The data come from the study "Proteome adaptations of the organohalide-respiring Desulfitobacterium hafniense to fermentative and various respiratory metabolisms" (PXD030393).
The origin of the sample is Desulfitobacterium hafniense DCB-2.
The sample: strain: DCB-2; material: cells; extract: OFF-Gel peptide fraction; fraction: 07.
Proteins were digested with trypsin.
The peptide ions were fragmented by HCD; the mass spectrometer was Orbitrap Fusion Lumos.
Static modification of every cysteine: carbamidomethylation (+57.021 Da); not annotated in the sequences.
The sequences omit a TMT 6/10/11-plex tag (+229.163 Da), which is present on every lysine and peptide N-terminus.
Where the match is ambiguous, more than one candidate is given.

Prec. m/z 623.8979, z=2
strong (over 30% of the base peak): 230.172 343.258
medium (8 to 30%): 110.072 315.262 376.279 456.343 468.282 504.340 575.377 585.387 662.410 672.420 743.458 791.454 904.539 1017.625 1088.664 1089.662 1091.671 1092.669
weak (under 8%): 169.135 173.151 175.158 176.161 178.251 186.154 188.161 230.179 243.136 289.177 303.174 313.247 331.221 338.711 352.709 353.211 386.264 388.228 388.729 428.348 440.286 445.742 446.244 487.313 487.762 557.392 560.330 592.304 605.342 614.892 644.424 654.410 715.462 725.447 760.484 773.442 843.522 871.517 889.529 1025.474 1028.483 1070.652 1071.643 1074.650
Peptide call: LLESAQK
Estimated confidence: 0.99
Modifications: only the fixed ones
Formula: C50[13C]8H101N11[15N]2O16
Monoisotopic mass: 1245.7698 Da
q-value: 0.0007
Protein: Glucose-1-phosphate thymidylyltransferase (Dhaf_4472, B8FWH6)
Organism: Desulfitobacterium hafniense
Observed mass: 1245.781 Da
Residues whose order the peaks leave open: none
Annotated peaks: 230.172 whole tag, 243.136 int LE, 315.262 a1, 343.258 b1, 376.279 y1, 428.348 a2, 456.343 b2, 487.313 y2-NH3, 504.340 y2, 557.392 a3, 575.377 y3, 585.387 b3, 614.892 precursor-H2O 2+, 644.424 a4, 654.410 b4-H2O, 662.410 y4, 672.420 b4, 715.462 a5, 725.447 b5-H2O, 743.458 b5, 773.442 y5-H2O, 791.454 y5, 843.522 a6, 871.517 b6, 904.539 y6